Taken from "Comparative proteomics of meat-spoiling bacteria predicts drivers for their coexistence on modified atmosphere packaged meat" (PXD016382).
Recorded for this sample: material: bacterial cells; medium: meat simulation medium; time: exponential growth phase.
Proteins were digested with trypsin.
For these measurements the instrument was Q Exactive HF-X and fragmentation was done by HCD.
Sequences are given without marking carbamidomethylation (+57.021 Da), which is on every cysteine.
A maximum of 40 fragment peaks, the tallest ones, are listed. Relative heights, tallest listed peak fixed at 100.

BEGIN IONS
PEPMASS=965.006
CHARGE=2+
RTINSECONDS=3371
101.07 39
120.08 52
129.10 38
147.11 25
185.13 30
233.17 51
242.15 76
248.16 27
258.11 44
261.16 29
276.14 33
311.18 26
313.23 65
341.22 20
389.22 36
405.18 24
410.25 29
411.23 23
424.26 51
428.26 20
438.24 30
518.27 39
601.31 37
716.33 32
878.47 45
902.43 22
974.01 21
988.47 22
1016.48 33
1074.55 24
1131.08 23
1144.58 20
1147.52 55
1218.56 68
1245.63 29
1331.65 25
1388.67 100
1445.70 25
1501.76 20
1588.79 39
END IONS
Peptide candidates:
1. LAGVSIGLAMNSVDYYQK (firm)
Modified residues: none
Chemical formula: C86H137N21O27S
Monoisotopic mass: 1927.9713 Da
Order taken from the database: L1-A2, S12-V13, Y16-Q17
Peak assignments: y12 at 1388.67 | b3 at 242.15 | y10 at 1218.56 | a4 at 313.23 | y9 at 1147.52 | Imm-Q at 101.07 | y14 at 1588.79 | y1-H2O at 129.10 | y4 at 601.31 | y8 at 1016.48 | y5 at 716.33 | y3 at 438.24 | b2 at 185.13 | b5-H2O at 410.25 | y1 at 147.11 | y11 at 1331.65 | y7 at 902.43 | b4 at 341.22 | y13 at 1501.76
Apparently also in the isolation window: IFQELNAEGTTIVMVTHEPEVAAYTK, charge 3, m/z 964.50; its peaks: y2 at 248.16 | b2 at 261.16 | b3 at 389.22 | y3 at 411.23 | b4 at 518.27 | y8 at 878.47 | y10 at 1144.58 | y11 at 1245.63